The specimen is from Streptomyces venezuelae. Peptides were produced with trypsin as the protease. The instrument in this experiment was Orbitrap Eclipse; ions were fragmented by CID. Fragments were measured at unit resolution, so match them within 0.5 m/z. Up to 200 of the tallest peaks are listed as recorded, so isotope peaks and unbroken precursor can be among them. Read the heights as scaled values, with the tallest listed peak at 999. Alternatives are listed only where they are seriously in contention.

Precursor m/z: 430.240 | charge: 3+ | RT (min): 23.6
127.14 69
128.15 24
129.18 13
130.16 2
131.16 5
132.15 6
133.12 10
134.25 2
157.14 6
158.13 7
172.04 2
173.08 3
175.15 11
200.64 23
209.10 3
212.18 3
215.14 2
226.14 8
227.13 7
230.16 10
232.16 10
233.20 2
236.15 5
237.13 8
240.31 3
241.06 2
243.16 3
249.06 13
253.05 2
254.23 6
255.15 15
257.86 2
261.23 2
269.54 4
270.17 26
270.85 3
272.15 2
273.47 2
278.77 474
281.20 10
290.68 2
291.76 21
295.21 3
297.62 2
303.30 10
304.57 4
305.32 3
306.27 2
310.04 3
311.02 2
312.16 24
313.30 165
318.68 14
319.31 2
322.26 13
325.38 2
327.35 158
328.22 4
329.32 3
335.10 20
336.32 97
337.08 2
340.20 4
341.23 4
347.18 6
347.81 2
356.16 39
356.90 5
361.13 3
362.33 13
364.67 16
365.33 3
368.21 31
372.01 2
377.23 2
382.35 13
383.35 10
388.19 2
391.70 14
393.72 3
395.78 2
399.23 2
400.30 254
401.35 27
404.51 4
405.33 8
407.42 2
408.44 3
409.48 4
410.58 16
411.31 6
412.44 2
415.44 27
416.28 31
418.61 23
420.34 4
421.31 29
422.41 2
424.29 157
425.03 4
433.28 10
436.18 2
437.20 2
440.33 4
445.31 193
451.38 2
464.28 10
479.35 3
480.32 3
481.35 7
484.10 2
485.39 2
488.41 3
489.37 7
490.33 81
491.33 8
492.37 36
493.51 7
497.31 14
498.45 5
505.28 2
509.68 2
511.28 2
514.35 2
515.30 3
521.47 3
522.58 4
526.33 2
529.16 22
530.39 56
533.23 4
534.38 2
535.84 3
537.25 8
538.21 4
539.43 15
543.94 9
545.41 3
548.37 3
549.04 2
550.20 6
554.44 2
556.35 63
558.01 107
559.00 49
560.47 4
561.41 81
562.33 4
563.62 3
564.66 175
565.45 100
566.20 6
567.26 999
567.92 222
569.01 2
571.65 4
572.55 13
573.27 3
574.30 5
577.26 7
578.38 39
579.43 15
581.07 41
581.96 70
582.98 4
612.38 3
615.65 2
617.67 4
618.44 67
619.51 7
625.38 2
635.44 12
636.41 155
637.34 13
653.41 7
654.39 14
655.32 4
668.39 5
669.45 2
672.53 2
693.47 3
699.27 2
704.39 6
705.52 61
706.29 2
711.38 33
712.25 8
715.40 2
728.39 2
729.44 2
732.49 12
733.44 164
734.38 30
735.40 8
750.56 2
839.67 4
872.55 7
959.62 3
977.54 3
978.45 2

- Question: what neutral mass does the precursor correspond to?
  The expression (m/z − 1.00728) × 3 evaluates to 1287.698 Da.

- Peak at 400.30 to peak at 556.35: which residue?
  Observed difference: 156.05. Matching residue: arginine (R). Residue mass: 156.10.

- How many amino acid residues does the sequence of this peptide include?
  11 residues in total.

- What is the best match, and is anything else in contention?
  [TMTpro]-GAGAGDRPAGR (99%)

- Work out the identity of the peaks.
  200.64 y_4++, 278.77 y_5++, 327.35 y_6-H2O++, 336.32 y_6++, 400.30 y_4, 401.35 y_4 isotope, 424.29 prec-H2O+++, 445.31 b_7++, 490.33 b_3, 491.33 b_3 isotope, 556.35 y_5, 558.01 b_10++, 561.41 b_4, 562.33 b_4 isotope, 618.44 b_5, 619.51 b_5 isotope, 711.38 y_7-NH3, 712.25 y_7-NH3 isotope, 733.44 b_6, 734.38 b_6 isotope